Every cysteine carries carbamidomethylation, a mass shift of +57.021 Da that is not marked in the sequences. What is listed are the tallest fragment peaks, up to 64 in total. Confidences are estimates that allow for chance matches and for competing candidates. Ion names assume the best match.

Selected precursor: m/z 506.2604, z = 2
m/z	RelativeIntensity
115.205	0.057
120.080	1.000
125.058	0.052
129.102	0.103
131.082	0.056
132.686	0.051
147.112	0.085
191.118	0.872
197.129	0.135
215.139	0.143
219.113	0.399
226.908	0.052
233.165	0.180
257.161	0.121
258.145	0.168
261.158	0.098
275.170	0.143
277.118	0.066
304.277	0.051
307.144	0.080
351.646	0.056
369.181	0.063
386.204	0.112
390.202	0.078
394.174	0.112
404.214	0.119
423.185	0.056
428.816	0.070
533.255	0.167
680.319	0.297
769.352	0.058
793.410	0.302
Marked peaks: y1 147.112 | y2 275.170 | y3 404.214 | y4 533.255 | y5 680.319 | y6 793.410 | b2 219.113 | y1-18 129.102 | y2-18 257.161 | y2-17 258.145 | y3-18 386.204 | a2 191.118 | int. FL-28 233.165 | int. FL 261.158 | int. FE 277.118 | int. LFE 390.202 | imm F 120.080
Peptide call: AFLFEEQK
Assignment confidence: near certain, 99%
Modified residues: none; Elemental formula: C48H70N10O14; Theoretical neutral mass: 1010.5073 Da; Mass error: -1.0 ppm; Cleavages seen: 6 of 7; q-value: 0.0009

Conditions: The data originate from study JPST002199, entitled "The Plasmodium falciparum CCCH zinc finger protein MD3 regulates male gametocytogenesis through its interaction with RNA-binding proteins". The enzyme used for digestion was trypsin. Peptide fragmentation: HCD.